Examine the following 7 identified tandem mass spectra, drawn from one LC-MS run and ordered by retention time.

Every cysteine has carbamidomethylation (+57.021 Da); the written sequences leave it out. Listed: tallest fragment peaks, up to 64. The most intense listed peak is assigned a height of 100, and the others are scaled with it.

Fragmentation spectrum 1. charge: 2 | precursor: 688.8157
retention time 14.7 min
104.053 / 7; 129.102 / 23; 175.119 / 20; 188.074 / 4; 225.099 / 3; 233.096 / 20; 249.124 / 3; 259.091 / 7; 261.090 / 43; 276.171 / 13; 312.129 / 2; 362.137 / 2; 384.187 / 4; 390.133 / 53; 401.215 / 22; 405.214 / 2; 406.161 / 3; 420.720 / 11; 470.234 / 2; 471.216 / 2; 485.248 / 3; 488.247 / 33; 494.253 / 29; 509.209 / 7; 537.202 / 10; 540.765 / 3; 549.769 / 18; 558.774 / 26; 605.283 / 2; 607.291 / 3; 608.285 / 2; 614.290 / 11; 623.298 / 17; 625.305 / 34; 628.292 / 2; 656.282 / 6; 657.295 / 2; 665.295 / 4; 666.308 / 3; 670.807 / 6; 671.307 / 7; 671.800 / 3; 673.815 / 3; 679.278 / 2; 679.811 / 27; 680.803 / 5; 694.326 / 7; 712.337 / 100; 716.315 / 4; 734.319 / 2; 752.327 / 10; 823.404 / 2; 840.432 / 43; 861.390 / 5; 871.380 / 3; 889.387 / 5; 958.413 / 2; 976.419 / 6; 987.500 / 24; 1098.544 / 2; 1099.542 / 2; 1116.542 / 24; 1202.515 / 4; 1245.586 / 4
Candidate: MEEFKSHSPER (confidence 0.99)
Elemental formula: C58H89N17O20S
Observed mass: 1375.617 Da
Residues whose order the peaks leave open: P9-E10
Peak identities:
| m/z | ion |
|---|---|
| 104.053 | imm. M |
| 175.119 | y1 |
| 225.099 | int SH |
| 233.096 | a2 |
| 259.091 | int EE |
| 261.090 | b2 |
| 276.171 | int FK |
| 312.129 | int SHS |
| 362.137 | a3 |
| 384.187 | y3-17 |
| 390.133 | b3 |
| 401.215 | y3 |
| 405.214 | int EFK |
| 406.161 | int EEF |
| 420.720 | y7^2 |
| 470.234 | y4-18 |
| 471.216 | y4-17 |
| 485.248 | y8-18^2 |
| 488.247 | y4 |
| 494.253 | y8^2 |
| 509.209 | a4 |
| 537.202 | b4 |
| 549.769 | y9-18^2 |
| 558.774 | y9^2 |
| 607.291 | y5-18 |
| 608.285 | y5-17 |
| 614.290 | y10-18^2 |
| 623.298 | y10^2 |
| 625.305 | y5 |
| 665.295 | b5 |
| 679.811 | p-18^2 |
| 694.326 | y6-18 |
| 712.337 | y6 |
| 734.319 | b6-18 |
| 752.327 | b6 |
| 823.404 | y7-17 |
| 840.432 | y7 |
| 861.390 | a7 |
| 871.380 | b7-18 |
| 889.387 | b7 |
| 958.413 | b8-18 |
| 976.419 | b8 |
| 987.500 | y8 |
| 1116.542 | y9 |
| 1202.515 | b10 |
| 1245.586 | y10 |

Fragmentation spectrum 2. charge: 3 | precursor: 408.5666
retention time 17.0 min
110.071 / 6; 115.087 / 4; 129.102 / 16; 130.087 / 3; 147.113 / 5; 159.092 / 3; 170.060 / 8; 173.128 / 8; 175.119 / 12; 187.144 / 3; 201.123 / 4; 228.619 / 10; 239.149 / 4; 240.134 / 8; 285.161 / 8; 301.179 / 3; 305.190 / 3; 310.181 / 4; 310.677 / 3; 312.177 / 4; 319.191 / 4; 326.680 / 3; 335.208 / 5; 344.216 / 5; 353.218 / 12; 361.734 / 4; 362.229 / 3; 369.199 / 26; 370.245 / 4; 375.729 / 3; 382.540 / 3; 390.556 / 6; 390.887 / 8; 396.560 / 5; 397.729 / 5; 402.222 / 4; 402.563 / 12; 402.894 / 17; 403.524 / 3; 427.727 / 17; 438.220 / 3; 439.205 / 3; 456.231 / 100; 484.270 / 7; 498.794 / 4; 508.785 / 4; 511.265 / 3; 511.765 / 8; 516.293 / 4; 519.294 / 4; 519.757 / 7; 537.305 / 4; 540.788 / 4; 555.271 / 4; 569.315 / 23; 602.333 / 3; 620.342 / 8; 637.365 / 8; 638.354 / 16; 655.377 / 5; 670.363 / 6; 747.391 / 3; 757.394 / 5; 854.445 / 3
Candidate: QKLPSTLSGHR (confidence 0.99)
Elemental formula: C52H90N18O16
Observed mass: 1222.678 Da
Residues whose order the peaks leave open: Q1-K2
Peak identities:
| m/z | ion |
|---|---|
| 110.071 | imm. H |
| 173.128 | int LS-28 |
| 175.119 | y1 |
| 201.123 | int LS |
| 228.619 | y4^2 |
| 239.149 | b2-18 |
| 240.134 | b2-17 |
| 285.161 | y5^2 |
| 312.177 | y2 |
| 319.191 | b6-18^2 |
| 326.680 | y6-18^2 |
| 353.218 | b3-17 |
| 369.199 | y3 |
| 370.245 | b3 |
| 375.729 | b7-18^2 |
| 402.563 | p-18^3 |
| 402.894 | p-17^3 |
| 427.727 | y8^2 |
| 438.220 | y4-18 |
| 439.205 | y4-17 |
| 456.231 | y4 |
| 484.270 | y9^2 |
| 537.305 | b5-17 |
| 569.315 | y5 |
| 637.365 | b6-18 |
| 638.354 | b6-17 |
| 655.377 | b6 |
| 670.363 | y6 |
| 757.394 | y7 |
| 854.445 | y8 |

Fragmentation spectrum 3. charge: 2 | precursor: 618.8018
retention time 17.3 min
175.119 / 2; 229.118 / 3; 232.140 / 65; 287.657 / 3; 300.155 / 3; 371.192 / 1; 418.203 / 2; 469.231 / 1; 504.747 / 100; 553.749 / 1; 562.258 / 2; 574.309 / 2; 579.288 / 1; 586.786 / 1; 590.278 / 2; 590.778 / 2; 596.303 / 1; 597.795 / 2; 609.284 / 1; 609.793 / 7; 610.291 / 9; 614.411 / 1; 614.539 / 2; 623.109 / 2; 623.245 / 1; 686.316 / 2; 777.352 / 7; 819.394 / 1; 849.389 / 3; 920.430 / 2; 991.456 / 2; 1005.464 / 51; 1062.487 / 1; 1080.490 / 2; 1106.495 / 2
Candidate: IDAAYERADGR (confidence 0.99)
Elemental formula: C51H81N17O19
Observed mass: 1235.589 Da
Residues whose order the peaks leave open: Y5-E6, A8-D9
Peak identities:
| m/z | ion |
|---|---|
| 175.119 | y1 |
| 229.118 | b2 |
| 232.140 | y2 |
| 287.657 | y5^2 |
| 300.155 | b3 |
| 371.192 | b4 |
| 418.203 | y4 |
| 469.231 | y8^2 |
| 504.747 | y9^2 |
| 553.749 | y10-17^2 |
| 562.258 | y10^2 |
| 574.309 | y5 |
| 609.793 | p-18^2 |
| 610.291 | p-17^2 |
| 686.316 | y6-17 |
| 819.394 | b7 |
| 849.389 | y7-17 |
| 920.430 | y8-17 |
| 991.456 | y9-17 |
| 1005.464 | b9 |
| 1062.487 | b10 |
| 1106.495 | y10-17 |

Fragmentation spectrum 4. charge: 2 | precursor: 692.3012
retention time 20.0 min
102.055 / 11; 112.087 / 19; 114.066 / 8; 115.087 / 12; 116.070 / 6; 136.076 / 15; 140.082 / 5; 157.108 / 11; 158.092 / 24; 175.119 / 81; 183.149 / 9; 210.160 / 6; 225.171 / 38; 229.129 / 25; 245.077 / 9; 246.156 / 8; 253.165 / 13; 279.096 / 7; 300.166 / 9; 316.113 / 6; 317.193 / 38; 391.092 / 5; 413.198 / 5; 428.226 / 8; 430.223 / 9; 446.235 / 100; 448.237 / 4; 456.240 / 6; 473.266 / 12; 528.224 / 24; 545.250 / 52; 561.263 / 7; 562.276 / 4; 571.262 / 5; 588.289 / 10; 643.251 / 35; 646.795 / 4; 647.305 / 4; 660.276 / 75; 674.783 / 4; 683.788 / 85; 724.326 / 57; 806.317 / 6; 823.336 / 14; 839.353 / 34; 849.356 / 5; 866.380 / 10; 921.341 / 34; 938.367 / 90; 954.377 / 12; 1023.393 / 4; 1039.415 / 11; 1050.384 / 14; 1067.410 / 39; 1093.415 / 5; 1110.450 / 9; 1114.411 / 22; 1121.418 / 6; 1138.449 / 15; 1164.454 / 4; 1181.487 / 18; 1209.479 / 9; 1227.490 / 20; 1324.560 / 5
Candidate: RLCDDYDEAAR (confidence 0.99)
Elemental formula: C55H86N18O22S
Observed mass: 1382.588 Da
Residues whose order the peaks leave open: none
Peak identities:
| m/z | ion |
|---|---|
| 102.055 | imm. E |
| 112.087 | imm. R-17 |
| 136.076 | imm. Y |
| 157.108 | y1-18 |
| 158.092 | y1-17 |
| 175.119 | y1 |
| 229.129 | y2-17 |
| 245.077 | int DE |
| 246.156 | y2 |
| 253.165 | b2-17 |
| 279.096 | int DY |
| 300.166 | y3-17 |
| 316.113 | int DEA |
| 317.193 | y3 |
| 391.092 | int CDD |
| 413.198 | b3-17 |
| 428.226 | y4-18 |
| 430.223 | b3 |
| 446.235 | y4 |
| 528.224 | b4-17 |
| 545.250 | b4 |
| 561.263 | y5 |
| 643.251 | b5-17 |
| 660.276 | b5 |
| 683.788 | p-17^2 |
| 724.326 | y6 |
| 806.317 | b6-17 |
| 823.336 | b6 |
| 839.353 | y7 |
| 921.341 | b7-17 |
| 938.367 | b7 |
| 954.377 | y8 |
| 1039.415 | a8 |
| 1050.384 | b8-17 |
| 1067.410 | b8 |
| 1110.450 | a9 |
| 1114.411 | y9 |
| 1121.418 | b9-17 |
| 1138.449 | b9 |
| 1181.487 | a10 |
| 1209.479 | b10 |
| 1227.490 | y10 |

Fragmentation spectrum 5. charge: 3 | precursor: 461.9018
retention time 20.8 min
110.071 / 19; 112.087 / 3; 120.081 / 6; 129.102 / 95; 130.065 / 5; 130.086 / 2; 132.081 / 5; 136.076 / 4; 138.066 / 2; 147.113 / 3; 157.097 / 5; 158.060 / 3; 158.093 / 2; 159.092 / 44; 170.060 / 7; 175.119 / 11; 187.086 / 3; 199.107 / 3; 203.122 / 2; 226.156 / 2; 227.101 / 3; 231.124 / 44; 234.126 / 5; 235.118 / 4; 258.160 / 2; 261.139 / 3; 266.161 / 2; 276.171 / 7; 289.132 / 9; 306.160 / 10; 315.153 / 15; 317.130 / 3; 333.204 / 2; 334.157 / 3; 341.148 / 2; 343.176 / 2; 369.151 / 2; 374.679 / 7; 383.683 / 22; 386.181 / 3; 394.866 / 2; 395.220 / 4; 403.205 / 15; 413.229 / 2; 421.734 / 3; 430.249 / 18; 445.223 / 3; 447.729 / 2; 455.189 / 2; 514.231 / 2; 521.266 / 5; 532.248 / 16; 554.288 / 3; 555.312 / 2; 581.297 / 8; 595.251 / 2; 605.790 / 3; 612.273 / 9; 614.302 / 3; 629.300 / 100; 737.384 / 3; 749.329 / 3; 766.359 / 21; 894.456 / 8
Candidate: GVWFKHPENNR (confidence 0.99)
Elemental formula: C63H90N20O16
Observed mass: 1382.684 Da
Residues whose order the peaks leave open: G1-V2
Peak identities:
| m/z | ion |
|---|---|
| 110.071 | imm. H |
| 112.087 | imm. R-17 |
| 120.081 | imm. F |
| 129.102 | a2 |
| 157.097 | b2 |
| 158.093 | y1-17 |
| 159.092 | imm. W |
| 175.119 | y1 |
| 199.107 | int PE-28 |
| 227.101 | int PE |
| 235.118 | int HP |
| 266.161 | int KH |
| 276.171 | int FK |
| 306.160 | int WF-28 |
| 315.153 | y5^2 |
| 334.157 | int WF |
| 341.148 | int PEN |
| 343.176 | b3 |
| 374.679 | y6-18^2 |
| 383.683 | y6^2 |
| 386.181 | y3-17 |
| 403.205 | y3 |
| 413.229 | int FKH |
| 447.729 | y7^2 |
| 455.189 | int PENN |
| 514.231 | y4-18 |
| 521.266 | y8^2 |
| 532.248 | y4 |
| 605.790 | y9-17^2 |
| 612.273 | y5-17 |
| 614.302 | y9^2 |
| 629.300 | y5 |
| 737.384 | b6-18 |
| 749.329 | y6-17 |
| 766.359 | y6 |
| 894.456 | y7 |

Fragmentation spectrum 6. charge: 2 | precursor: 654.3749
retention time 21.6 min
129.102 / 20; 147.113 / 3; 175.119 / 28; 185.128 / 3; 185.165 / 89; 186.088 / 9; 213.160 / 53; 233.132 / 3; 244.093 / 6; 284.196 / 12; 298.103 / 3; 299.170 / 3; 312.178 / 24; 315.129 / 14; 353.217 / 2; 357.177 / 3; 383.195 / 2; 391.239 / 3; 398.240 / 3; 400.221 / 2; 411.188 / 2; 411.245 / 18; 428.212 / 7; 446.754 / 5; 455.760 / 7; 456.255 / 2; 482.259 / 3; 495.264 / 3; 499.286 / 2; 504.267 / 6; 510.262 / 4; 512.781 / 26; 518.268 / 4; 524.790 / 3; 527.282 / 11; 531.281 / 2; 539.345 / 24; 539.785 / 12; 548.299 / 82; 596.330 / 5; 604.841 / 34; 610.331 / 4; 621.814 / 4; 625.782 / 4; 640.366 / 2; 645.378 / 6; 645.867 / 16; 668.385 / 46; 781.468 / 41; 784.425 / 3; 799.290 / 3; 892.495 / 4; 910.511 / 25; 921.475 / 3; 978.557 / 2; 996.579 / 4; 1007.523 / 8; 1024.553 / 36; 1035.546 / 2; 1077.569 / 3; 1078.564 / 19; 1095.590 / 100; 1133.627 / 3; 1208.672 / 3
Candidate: VIANEIEKVHR (confidence 0.99)
Elemental formula: C57H98N18O17
Observed mass: 1306.735 Da
Residues whose order the peaks leave open: none
Peak identities:
| m/z | ion |
|---|---|
| 175.119 | y1 |
| 185.128 | int IA |
| 185.165 | a2 |
| 186.088 | int AN |
| 213.160 | b2 |
| 244.093 | int NE |
| 284.196 | b3 |
| 299.170 | int IAN |
| 312.178 | y2 |
| 315.129 | int ANE |
| 357.177 | int NEI |
| 391.239 | y6^2 |
| 398.240 | b4 |
| 411.245 | y3 |
| 428.212 | int IANE |
| 446.754 | y7-18^2 |
| 455.760 | y7^2 |
| 499.286 | a5 |
| 504.267 | y8-17^2 |
| 512.781 | y8^2 |
| 527.282 | b5 |
| 539.345 | y4 |
| 539.785 | y9-17^2 |
| 548.299 | y9^2 |
| 596.330 | y10-17^2 |
| 604.841 | y10^2 |
| 640.366 | b6 |
| 645.867 | p-17^2 |
| 668.385 | y5 |
| 781.468 | y6 |
| 892.495 | y7-18 |
| 910.511 | y7 |
| 978.557 | b9-18 |
| 996.579 | b9 |
| 1007.523 | y8-17 |
| 1024.553 | y8 |
| 1078.564 | y9-17 |
| 1095.590 | y9 |
| 1133.627 | b10 |
| 1208.672 | y10 |

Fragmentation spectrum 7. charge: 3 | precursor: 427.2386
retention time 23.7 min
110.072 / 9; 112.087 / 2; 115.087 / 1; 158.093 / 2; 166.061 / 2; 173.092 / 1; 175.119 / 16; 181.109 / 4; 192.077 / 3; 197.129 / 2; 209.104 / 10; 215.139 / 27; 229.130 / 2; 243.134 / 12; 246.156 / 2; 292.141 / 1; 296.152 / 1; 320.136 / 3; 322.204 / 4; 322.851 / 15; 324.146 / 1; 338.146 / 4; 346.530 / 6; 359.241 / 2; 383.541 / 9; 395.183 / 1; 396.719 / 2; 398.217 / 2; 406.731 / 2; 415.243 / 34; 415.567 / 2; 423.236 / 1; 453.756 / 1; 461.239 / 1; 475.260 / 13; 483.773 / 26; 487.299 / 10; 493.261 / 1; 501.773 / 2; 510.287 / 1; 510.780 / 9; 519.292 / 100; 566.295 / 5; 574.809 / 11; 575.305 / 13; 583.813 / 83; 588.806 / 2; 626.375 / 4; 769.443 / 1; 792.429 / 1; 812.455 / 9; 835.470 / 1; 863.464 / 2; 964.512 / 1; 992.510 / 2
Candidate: LEAHWRGALAR (confidence 0.99)
Elemental formula: C57H90N20O14
Observed mass: 1278.694 Da
Residues whose order the peaks leave open: G7-A8
Peak identities:
| m/z | ion |
|---|---|
| 110.072 | imm. H |
| 112.087 | imm. R-17 |
| 158.093 | y1-17 |
| 175.119 | y1 |
| 181.109 | int AH-28 |
| 209.104 | int AH |
| 215.139 | a2 |
| 229.130 | y2-17 |
| 243.134 | b2 |
| 246.156 | y2 |
| 296.152 | int HW-28 |
| 320.136 | int EAH-18 |
| 322.204 | y6^2 |
| 322.851 | y8^3 |
| 324.146 | int HW |
| 338.146 | int EAH |
| 346.530 | y9^3 |
| 359.241 | y3 |
| 395.183 | int AHW |
| 406.731 | y7-17^2 |
| 415.243 | y7^2 |
| 461.239 | b8^2 |
| 475.260 | y8-17^2 |
| 483.773 | y8^2 |
| 487.299 | y5 |
| 510.780 | y9-17^2 |
| 519.292 | y9^2 |
| 574.809 | y10-18^2 |
| 575.305 | y10-17^2 |
| 583.813 | y10^2 |
| 626.375 | y6-17 |
| 812.455 | y7-17 |

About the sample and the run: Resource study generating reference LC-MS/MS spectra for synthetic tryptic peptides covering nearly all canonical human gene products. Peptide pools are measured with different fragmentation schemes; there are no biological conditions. Acquired with HCD fragmentation. Sample: chemically synthesised peptides.